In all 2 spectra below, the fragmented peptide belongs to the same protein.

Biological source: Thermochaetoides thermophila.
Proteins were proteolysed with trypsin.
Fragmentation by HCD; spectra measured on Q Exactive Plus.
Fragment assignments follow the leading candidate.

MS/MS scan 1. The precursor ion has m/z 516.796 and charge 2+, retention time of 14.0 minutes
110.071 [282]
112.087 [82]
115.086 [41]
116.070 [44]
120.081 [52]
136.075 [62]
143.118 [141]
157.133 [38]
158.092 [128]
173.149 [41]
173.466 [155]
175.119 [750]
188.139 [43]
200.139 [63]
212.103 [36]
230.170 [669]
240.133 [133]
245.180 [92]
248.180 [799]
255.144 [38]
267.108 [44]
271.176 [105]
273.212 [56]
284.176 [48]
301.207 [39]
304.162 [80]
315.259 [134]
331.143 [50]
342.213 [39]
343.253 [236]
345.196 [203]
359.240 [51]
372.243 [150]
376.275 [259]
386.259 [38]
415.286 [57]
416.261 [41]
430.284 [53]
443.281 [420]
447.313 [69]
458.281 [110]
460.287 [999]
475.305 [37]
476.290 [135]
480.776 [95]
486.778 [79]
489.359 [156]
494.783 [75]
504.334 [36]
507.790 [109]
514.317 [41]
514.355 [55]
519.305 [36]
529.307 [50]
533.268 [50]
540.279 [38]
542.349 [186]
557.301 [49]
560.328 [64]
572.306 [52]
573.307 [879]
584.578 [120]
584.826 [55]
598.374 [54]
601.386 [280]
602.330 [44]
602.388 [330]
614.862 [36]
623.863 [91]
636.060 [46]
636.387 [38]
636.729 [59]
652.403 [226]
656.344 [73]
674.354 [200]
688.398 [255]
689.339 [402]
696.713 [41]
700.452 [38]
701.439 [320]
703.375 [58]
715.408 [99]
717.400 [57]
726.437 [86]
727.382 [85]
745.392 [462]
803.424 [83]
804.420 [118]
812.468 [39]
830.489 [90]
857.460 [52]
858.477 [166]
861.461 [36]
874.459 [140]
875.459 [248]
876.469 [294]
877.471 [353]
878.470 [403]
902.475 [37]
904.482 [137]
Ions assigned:
y1 +R	175.119
y3 +AI	359.240
y4 +T	460.287
y6 +LN(deam)	688.398
b1 +(tmt)-D	345.196
b2 +L	458.281
b3 +N(deam)	573.307
b4 +T	674.354
b5 +A	745.392
b6 +I	858.477
y1-NH3	158.092
y2-NH3	271.176
y3-NH3	342.213
y5-H2O	557.301
b4-H2O	656.344
b5-H2O	727.382
a2	430.284
a5	717.400
p-H2O 2+	507.790
immonium R-NH3	112.087
cleaved tag	230.170
Sequences that fit:
  (tmt)-DLN(deam)TAIR [secure]

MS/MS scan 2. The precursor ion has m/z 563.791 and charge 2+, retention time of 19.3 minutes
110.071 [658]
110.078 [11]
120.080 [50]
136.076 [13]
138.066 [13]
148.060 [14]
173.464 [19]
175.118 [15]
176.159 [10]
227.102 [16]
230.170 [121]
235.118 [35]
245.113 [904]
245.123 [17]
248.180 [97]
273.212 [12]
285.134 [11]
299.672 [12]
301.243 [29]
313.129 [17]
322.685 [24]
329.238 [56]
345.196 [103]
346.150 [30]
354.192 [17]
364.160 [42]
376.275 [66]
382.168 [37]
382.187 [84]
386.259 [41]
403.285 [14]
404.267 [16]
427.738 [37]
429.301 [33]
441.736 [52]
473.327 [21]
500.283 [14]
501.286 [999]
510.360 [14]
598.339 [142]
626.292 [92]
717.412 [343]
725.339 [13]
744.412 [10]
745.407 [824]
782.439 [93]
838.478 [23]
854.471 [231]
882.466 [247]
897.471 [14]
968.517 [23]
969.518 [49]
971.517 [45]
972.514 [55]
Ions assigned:
y1 +E	148.060
y2 +P	245.113
y3 +H	382.168
y5 +PF	626.292
b1 +(tmt)-V	329.238
b2 +G	386.259
b3 +D	501.286
b4 +P	598.339
b5 +F	745.407
b6 +H	882.466
b6 2+	441.736
y2-H2O	227.102
y3-H2O	364.160
a1	301.243
a5	717.412
a6	854.471
internal-HP	235.118
internal-FH	285.134
internal-PFH	382.187
immonium H	110.071
immonium F	120.080
cleaved tag	230.170
Sequences that fit:
  (tmt)-VGDPFHPE [secure]

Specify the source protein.
aldehyde dehydrogenase (NAD(+)) (CTHT_0006570, G0RYG1, Chaetomium thermophilum).

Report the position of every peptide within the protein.
VGDPFHPE (421-428), DLNTAIR (525-531).

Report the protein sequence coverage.
Sequence coverage: 15/590 residues, 3%.